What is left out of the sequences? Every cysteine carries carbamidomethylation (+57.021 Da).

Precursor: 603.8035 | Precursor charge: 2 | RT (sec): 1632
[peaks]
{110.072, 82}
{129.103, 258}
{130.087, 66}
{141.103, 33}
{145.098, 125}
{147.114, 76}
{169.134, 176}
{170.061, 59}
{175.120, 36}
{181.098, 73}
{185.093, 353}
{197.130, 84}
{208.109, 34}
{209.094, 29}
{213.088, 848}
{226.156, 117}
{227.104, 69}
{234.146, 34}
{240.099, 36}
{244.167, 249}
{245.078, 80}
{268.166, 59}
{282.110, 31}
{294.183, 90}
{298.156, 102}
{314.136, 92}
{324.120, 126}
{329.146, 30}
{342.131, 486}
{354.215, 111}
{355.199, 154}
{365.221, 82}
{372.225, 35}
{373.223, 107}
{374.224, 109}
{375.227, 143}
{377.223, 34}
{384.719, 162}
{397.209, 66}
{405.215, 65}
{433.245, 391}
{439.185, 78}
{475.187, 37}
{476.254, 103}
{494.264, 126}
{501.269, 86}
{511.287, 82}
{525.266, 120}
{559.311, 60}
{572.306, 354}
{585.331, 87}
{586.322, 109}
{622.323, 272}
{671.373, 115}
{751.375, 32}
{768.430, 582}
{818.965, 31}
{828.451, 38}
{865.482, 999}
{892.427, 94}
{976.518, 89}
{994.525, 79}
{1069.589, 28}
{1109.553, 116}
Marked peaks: 147.114 = y1 +K; 244.167 = y2 +P; 372.225 = y3 +Q; 501.269 = y4 +E; 572.306 = y5 +A; 671.373 = y6 +V; 768.430 = y7 +P; 384.719 = y7^2; 865.482 = y8 +P; 433.245 = y8^2; 994.525 = y9 +E; 1109.553 = y10 +D; 213.088 = b2 +PD; 342.131 = b3 +E; 439.185 = b4 +P; 129.103 = y1-H2O; 130.087 = y1-NH3; 226.156 = y2-H2O; 354.215 = y3-H2O; 355.199 = y3-NH3; 976.518 = y9-H2O; 324.120 = b3-H2O; 185.093 = a2; 314.136 = a3; 169.134 = PV-CO internal; 197.130 = PV internal; 209.094 = EP-H2O internal; 227.104 = EP internal; 245.078 = DE internal; 268.166 = PVA internal; 294.183 = PPV internal; 329.146 = AEQ internal; 365.221 = PPVA internal; 397.209 = PVAE internal; 494.264 = PPVAE internal; 525.266 = PVAEQ internal; 622.323 = PPVAEQ internal
Ranking:
#1 PDEPPVAEQPK (near certain)
Modified residues: none
Elemental formula: C53H83N13O19
Intensity explained: 80%
Bond coverage: 10 of 10
Protein: Centrosomal protein of 76 kDa (CEP76, Q8TAP6)
Location: 438-448

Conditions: Source species: Homo sapiens. Peptide fragmentation: HCD.